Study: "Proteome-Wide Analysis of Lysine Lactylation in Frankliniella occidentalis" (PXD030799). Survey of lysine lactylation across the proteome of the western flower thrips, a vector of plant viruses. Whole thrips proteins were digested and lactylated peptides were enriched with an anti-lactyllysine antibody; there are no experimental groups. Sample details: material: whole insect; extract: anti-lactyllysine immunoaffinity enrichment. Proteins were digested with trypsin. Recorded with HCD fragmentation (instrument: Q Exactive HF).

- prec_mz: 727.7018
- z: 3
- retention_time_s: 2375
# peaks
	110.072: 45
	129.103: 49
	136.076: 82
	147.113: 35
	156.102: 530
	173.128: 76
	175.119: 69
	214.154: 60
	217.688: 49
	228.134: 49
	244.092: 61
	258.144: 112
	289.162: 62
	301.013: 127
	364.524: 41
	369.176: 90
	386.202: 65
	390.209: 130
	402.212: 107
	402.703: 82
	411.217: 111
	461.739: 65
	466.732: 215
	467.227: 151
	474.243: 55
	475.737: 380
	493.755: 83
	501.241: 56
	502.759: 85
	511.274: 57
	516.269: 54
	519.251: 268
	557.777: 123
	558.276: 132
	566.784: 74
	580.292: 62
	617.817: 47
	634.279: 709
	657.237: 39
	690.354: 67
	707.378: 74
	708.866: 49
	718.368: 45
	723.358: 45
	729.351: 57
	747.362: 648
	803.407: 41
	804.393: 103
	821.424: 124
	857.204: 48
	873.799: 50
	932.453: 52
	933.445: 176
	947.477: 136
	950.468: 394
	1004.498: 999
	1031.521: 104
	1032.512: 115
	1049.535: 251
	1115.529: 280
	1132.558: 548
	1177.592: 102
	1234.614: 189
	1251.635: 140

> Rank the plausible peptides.
1) QLQHSLNEVQGK(+72.02)LDETNR | strong, 90%

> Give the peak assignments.
110.072: H immonium; 175.119: y1; 214.154: a2; 228.134: LN internal; 244.092: NE internal; 258.144: GK(+72.02) internal; 289.162: y2; 386.202: QGK(+72.02) internal; 390.209: y3; 402.212: b7-H2O²⁺; 402.703: b7-NH3²⁺; 411.217: b7²⁺; 466.732: b8-H2O²⁺; 467.227: b8-NH3²⁺; 474.243: y7²⁺; 475.737: b8²⁺; 501.241: y4-H2O; 516.269: b9-H2O²⁺; 519.251: y4; 557.777: y9-H2O²⁺; 558.276: K(+72.02)LDE internal; 566.784: y9²⁺; 580.292: b10-H2O²⁺; 617.817: b11²⁺; 634.279: y5; 690.354: b6-NH3; 707.378: b6; 708.866: b12-H2O²⁺; 729.351: y6-H2O; 747.362: y6; 803.407: b7-H2O; 804.393: b7-NH3; 821.424: b7; 932.453: b8-H2O; 933.445: b8-NH3; 947.477: y7; 950.468: b8; 1004.498: y8; 1031.521: b9-H2O; 1032.512: b9-NH3; 1049.535: b9; 1115.529: y9-NH3; 1132.558: y9; 1177.592: b10; 1234.614: b11

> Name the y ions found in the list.
y1, y2, y3, y4, y5, y6, y7, y8 and y9.

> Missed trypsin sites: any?
Zero missed sites.